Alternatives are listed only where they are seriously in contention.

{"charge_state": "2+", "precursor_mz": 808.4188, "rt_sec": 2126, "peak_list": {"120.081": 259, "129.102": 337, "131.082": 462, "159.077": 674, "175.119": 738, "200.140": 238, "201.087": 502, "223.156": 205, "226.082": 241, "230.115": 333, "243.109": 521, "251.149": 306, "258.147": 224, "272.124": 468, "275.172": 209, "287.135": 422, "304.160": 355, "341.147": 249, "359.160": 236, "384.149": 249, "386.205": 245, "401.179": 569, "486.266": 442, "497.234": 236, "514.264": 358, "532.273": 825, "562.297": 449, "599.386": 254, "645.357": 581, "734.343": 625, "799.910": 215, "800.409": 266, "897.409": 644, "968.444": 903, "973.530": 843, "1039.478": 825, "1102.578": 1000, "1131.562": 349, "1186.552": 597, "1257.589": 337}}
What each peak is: 275.172 -> y2 | 532.273 -> y5 | 645.357 -> y6 | 973.530 -> y10 | 1102.578 -> y11 | 159.077 -> b2 | 287.135 -> b3 | 401.179 -> b4 | 514.264 -> b5 | 129.102 -> y1-H2O | 258.147 -> y2-NH3 | 386.205 -> y3-H2O | 384.149 -> b4-NH3 | 497.234 -> b5-NH3 | 131.082 -> a2 | 486.266 -> a5 | 799.910 -> prec-NH3++ | 800.409 -> prec-NH3++ isotope
Candidate sequences: {"SAQNIEGGTILGAEQK": 0.99}
Mods: none | Chemical formula: C67H114N20O26 | Error: +1.1 ppm | Backbone bonds with an ion: 8 of 15 | From protein: Alkaline phosphatase D family protein (OGH68_24635, A0ABY6IBH0) | Location: 316-331 | Taxon: Streptomyces peucetius | Residues the ladder does not order: S1-A2, G7-I10, G12-E14, Q15-K16

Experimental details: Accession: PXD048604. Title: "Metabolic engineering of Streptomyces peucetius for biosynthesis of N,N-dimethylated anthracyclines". The sample was taken from Streptomyces peucetius subsp. caesius. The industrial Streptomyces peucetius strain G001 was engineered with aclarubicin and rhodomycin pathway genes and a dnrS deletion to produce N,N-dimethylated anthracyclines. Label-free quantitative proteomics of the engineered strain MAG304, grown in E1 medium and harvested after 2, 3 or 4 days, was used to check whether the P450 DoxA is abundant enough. Proteins were cut into peptides with trypsin. The mass spectrometer used was Q Exactive HF, with HCD as the fragmentation method.